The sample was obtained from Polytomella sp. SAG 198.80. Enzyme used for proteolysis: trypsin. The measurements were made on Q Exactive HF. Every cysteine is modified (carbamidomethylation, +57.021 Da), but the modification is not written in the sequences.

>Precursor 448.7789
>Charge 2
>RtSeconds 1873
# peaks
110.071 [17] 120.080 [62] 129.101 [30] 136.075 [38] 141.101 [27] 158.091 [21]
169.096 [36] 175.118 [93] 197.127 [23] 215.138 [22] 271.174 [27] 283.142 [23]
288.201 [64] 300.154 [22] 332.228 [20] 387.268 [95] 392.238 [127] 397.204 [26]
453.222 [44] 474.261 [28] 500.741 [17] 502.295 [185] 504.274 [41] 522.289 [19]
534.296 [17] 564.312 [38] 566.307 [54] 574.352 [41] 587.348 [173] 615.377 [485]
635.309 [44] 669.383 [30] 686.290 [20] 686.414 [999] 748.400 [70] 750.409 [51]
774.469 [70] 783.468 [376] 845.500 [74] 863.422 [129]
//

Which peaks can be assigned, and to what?
175.118	y(1)
288.201	y(2)
387.268	y(3)
502.295	y(4)
615.377	y(5)
686.414	y(6)
783.468	y(7)
392.238	y(7)++
158.091	y(1)-NH3
271.174	y(2)-NH3
669.383	y(6)-NH3
141.101	internal PA-CO
169.096	internal PA
300.154	internal ALD
397.204	internal PALD

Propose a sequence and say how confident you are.
LPALDVIR
Reliability: very strong, 99%

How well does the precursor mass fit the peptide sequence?
The calculated m/z comes out at 448.7818, for an error of -6.5 ppm.